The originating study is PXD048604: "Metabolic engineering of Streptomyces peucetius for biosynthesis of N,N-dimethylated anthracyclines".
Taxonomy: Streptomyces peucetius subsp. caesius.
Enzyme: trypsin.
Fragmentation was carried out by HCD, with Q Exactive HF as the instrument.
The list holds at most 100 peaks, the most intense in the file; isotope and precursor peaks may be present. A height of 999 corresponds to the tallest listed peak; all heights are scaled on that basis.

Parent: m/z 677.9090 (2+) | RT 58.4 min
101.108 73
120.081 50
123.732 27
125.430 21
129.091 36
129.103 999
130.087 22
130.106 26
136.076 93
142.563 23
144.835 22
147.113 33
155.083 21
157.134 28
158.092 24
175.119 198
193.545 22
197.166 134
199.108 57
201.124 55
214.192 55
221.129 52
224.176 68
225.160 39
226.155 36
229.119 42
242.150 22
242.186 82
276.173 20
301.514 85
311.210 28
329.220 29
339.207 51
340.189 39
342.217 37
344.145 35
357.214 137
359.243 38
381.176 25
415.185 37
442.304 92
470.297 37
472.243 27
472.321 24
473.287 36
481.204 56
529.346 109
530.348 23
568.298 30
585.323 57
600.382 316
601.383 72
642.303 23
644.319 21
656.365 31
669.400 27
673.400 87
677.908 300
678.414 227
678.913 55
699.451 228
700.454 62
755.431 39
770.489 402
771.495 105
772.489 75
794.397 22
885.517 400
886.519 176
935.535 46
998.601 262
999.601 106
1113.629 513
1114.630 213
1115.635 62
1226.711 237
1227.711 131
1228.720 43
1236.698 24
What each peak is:
  175.12 y1 +R
  359.24 y3 +LA
  472.32 y4 +I
  529.35 y5 +G
  600.38 y6 +A
  699.45 y7 +V
  770.49 y8 +A
  885.52 y9 +D
  998.60 y10 +L
  1113.63 y11 +D
  1226.71 y12 +L
  242.19 b2 +KL
  357.21 b3 +D
  470.30 b4 +L
  585.32 b5 +D
  656.37 b6 +A
  755.43 b7 +V
  158.09 y1-NH3
  342.22 y3-NH3
  224.18 b2-H2O
  225.16 b2-NH3
  339.21 b3-H2O
  340.19 b3-NH3
  568.30 b5-NH3
  101.11 a1
  214.19 a2
  329.22 a3
  442.30 a4
  669.40 precursor-NH3 2+
  677.91 precursor 2+
  201.12 internal-LD-CO
  229.12 internal-LD
  242.15 internal-AVA
  344.15 internal-DLD
  415.19 internal-DLDA
  530.35 y5 isotope
  601.38 y6 isotope
  678.41 precursor 2+ isotope
  678.91 precursor 2+ 2nd isotope
  700.45 y7 isotope
  771.50 y8 isotope
  886.52 y9 isotope
  999.60 y10 isotope
  1114.63 y11 isotope
  1115.64 y11 2nd isotope
  1227.71 y12 isotope
  1228.72 y12 2nd isotope
Match: KLDLDAVAGILAR
How sure: high
Mods: none
Elemental formula: C60H107N17O18
Monoisotopic mass: 1353.7980 Da
Precursor error: +4.0 ppm
Order taken from the database: L11-A12